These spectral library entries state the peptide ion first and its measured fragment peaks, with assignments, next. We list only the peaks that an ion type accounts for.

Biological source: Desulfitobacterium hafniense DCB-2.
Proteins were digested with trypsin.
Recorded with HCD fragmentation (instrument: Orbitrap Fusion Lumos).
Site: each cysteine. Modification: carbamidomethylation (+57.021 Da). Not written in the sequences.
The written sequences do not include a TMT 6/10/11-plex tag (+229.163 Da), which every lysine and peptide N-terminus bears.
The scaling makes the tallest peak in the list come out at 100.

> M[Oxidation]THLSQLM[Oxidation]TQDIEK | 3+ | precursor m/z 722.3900
101.072 10 Q immonium
110.072 11 H immonium
201.125 6 int(LS)
216.100 15 int(SQ)
230.116 6 int(TQ)
230.172 61 tag ion
231.082 4 int(M[Oxidation]T-H2O)
244.095 6 int(QD)
249.093 5 int(M[Oxidation]T)
261.129 6 int(LM[Oxidation])
308.163 49 b3 2+
311.174 5 int(LSQ-H2O)
327.133 4 int(TQD-H2O)
329.185 10 int(LSQ)
345.144 9 int(TQD)
364.706 26 b4 2+
376.280 79 y1
377.209 9 b1
399.217 34 b5-H2O 2+
408.222 33 b5 2+
414.259 18 b2-CH4SO
422.246 4 y5-H2O 2+
431.247 27 y5 2+
463.247 47 b6-H2O 2+
472.252 46 b6 2+
478.258 13 b2
487.313 14 y2-H2O
505.324 100 y2
528.795 15 b7 2+
551.320 66 b3-CH4SO
587.324 12 a3
602.313 5 b8 2+
611.833 6 y8 2+
615.319 60 b3
618.409 76 y3
664.405 33 b4-CH4SO
700.409 8 a4
715.426 4 y4-H2O
728.404 22 b4
733.436 95 y4
751.438 24 b5-CH4SO
797.425 8 b5-H2O
815.437 15 b5
843.485 7 y5-H2O
844.471 27 y5-NH3
861.494 40 y5
879.497 29 b6-CH4SO
925.486 4 b6-H2O
943.496 13 b6
962.545 49 y6
992.583 11 b7-CH4SO
1045.583 28 y7-CH4SO
1056.581 7 b7
1158.666 10 y8-CH4SO
Confidence in the match: 0.99